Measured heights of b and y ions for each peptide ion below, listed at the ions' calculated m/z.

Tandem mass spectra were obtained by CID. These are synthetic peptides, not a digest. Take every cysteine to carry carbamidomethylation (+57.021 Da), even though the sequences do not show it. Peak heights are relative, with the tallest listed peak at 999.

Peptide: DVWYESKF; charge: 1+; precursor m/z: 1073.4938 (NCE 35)
381.213 / 280 y3;
401.182 / 579 b3;
510.256 / 200 y4;
564.245 / 679 b4;
673.319 / 519 y5;
693.288 / 999 b5;
780.320 / 919 b6;
859.398 / 689 y6;
908.415 / 280 b7;
958.467 / 659 y7

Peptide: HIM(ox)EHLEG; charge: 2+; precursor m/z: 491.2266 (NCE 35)
205.082 / 30 y2;
251.150 / 80 b2;
318.166 / 100 y3;
332.647 / 250 b5++;
366.155 / 20 y6++;
389.189 / 330 b6++;
398.186 / 10 b3;
453.711 / 999 b7++;
455.225 / 40 y4;
527.228 / 30 b4;
664.287 / 260 b5;
731.303 / 90 y6;
777.371 / 130 b6;
844.387 / 40 y7

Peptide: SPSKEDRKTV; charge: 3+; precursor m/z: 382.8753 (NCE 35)
118.086 / 31 y1;
185.092 / 122 b2;
219.134 / 61 y2;
252.169 / 326 y4++;
265.134 / 20 b5++;
309.682 / 897 y5++;
322.648 / 20 b6++;
347.229 / 41 y3;
374.203 / 194 y6++;
400.219 / 61 b4;
400.698 / 214 b7++;
438.251 / 71 y7++;
464.746 / 235 b8++;
481.767 / 999 y8++;
503.330 / 41 y4;
515.270 / 255 b9++;
529.262 / 204 b5;
530.293 / 336 y9++;
644.289 / 102 b6;
747.400 / 20 y6

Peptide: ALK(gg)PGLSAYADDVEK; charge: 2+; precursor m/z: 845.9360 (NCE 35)
375.224 / 10 y3;
427.266 / 599 b3;
490.251 / 20 y4;
605.278 / 10 y5;
632.806 / 10 y12++;
676.315 / 40 y6;
694.425 / 40 b6;
753.875 / 220 y13++;
772.883 / 10 b14++;
781.457 / 30 b7;
810.417 / 20 y14++;
839.378 / 10 y7;
910.415 / 30 y8;
997.447 / 80 y9;
1015.557 / 10 b9;
1086.594 / 10 b10;
1110.531 / 10 y10;
1167.553 / 20 y11;
1201.621 / 10 b11;
1264.606 / 999 y12;
1415.717 / 10 b13

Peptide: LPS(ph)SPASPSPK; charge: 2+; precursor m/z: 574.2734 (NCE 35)
211.144 / 110 b2;
244.166 / 80 y2;
331.198 / 20 y3;
342.190 / 130 y7++;
378.142 / 60 b3;
428.250 / 200 y4;
465.174 / 40 b4;
469.205 / 350 y9++;
515.282 / 120 y5;
517.731 / 999 y10++;
562.227 / 20 b5;
586.320 / 70 y6;
633.264 / 40 b6;
683.372 / 340 y7;
720.296 / 30 b7;
770.404 / 160 y8;
904.381 / 50 b9;
937.403 / 120 y9;
1001.434 / 10 b10;
1034.455 / 10 y10

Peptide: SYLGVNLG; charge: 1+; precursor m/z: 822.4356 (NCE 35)
303.166 / 20 y3;
364.187 / 10 b3;
402.235 / 20 y4;
421.208 / 40 b4;
459.256 / 40 y5;
520.277 / 260 b5;
572.340 / 250 y6;
634.320 / 170 b6;
747.404 / 999 b7

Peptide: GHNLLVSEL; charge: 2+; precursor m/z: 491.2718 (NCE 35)
261.145 / 60 y2;
348.177 / 659 y3;
422.215 / 40 b4;
425.725 / 539 b8++;
447.245 / 180 y4;
462.761 / 20 y8++;
535.299 / 220 b5;
560.329 / 30 y5;
634.367 / 999 b6;
721.399 / 170 b7;
850.442 / 310 b8

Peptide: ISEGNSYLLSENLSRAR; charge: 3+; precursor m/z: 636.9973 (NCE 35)
201.123 / 40 b2;
466.749 / 20 y8++;
523.291 / 30 y9++;
579.833 / 50 y10++;
661.365 / 60 y11++;
704.881 / 80 y12++;
761.902 / 70 y13++;
790.413 / 400 y14++;
854.934 / 729 y15++;
867.936 / 10 b16++;
898.450 / 999 y16++

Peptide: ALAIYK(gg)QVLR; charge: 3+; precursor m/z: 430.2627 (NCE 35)
185.128 / 80 b2;
256.166 / 30 b3;
288.203 / 30 y2;
369.250 / 30 b4;
379.238 / 30 y5++;
387.271 / 30 y3;
451.758 / 10 b7++;
460.769 / 100 y6++;
515.330 / 30 y4;
517.311 / 90 y7++;
552.830 / 999 y8++;
609.372 / 50 y9++

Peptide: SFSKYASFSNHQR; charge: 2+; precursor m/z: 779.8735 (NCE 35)
235.108 / 10 b2;
303.178 / 80 y2;
322.140 / 30 b3;
386.187 / 10 b7++;
438.210 / 10 y7++;
440.236 / 100 y3;
450.235 / 100 b4;
503.237 / 30 b9++;
554.279 / 130 y4;
555.260 / 80 y9++;
560.259 / 20 b10++;
613.298 / 270 b5;
619.307 / 170 y10++;
641.311 / 330 y5;
662.823 / 460 y11++;
684.335 / 210 b6;
692.818 / 30 b12++;
736.357 / 100 y12++;
771.367 / 999 b7;
788.380 / 240 y6;
875.412 / 669 y7;
918.436 / 90 b8;
946.449 / 949 y8;
1005.468 / 30 b9;
1109.512 / 849 y9;
1119.510 / 50 b10;
1237.607 / 30 y10;
1256.569 / 80 b11;
1324.639 / 40 y11;
1384.628 / 70 b12

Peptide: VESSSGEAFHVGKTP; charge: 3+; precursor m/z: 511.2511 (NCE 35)
229.118 / 83 b2;
316.150 / 250 b3;
403.182 / 166 b4;
428.737 / 333 y8++;
490.214 / 333 b5;
493.259 / 500 y9++;
501.303 / 250 y5;
521.769 / 500 y10++;
565.285 / 583 y11++;
594.270 / 250 b12++;
608.801 / 999 y12++;
652.318 / 666 y13++;
708.841 / 250 b14++